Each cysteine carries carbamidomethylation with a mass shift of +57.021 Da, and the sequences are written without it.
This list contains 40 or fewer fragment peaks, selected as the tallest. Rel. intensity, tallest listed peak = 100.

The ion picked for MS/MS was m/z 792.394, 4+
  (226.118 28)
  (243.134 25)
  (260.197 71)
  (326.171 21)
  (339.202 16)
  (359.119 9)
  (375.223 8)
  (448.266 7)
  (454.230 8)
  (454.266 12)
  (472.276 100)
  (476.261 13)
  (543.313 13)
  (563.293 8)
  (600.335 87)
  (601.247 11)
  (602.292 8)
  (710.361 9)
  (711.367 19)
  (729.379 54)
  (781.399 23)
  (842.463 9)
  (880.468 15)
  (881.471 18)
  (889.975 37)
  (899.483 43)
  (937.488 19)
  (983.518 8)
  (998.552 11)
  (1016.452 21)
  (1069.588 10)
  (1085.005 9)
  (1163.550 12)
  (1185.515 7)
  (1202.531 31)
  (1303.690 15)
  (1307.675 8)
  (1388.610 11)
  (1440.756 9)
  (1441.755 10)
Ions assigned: int. PQ at 226.118 | b2 at 243.134 | y2 at 260.197 | int. PDL at 326.171 | int. PQL at 339.202 | int. EDN at 359.119 | y3 at 375.223 | y4-H2O at 454.266 | y4 at 472.276 | int. PQLH at 476.261 | y5 at 543.313 | int. PQLHS at 563.293 | y6 at 600.335 | b5 at 601.247 | int. PQLHSF at 710.361 | y7-H2O at 711.367 | y7 at 729.379 | y8 at 842.463 | y9-H2O at 881.471 | y17++ at 889.975 | y9 at 899.483 | y10 at 998.552 | b9 at 1016.452 | y11 at 1069.588 | b18++ at 1085.005 | b10-NH3 at 1185.515 | b10 at 1202.531 | y13 at 1303.690 | b11 at 1388.610 | y14 at 1440.756 | y14 isotope at 1441.755
Shortlist:
  IEDNEKSEAWWPQLHSFAVGLEGAPDLK	99%
PTMs: none; Molecular formula: C144H212N36O45; Bond coverage: 17 of 27; Precursor neutral mass: 3165.547 Da; Residues the ladder does not order: I1-E2, D3-E5, K6-A9, P12-L14, S16-F17, L27-K28

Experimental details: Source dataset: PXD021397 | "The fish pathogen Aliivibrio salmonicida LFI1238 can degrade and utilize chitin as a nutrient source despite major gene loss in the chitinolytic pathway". The sample was prepared from Aliivibrio salmonicida LFI1238. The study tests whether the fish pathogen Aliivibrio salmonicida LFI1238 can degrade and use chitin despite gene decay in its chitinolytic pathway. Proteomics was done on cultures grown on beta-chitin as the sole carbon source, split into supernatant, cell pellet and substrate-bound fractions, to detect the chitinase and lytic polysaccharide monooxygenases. Experimental condition: strain: LFI1238; medium: minimal medium with 1% beta-chitin as sole carbon source; time: mid-exponential phase. Protein digestion was performed with trypsin. Spectra from Q Exactive, fragmentation method HCD.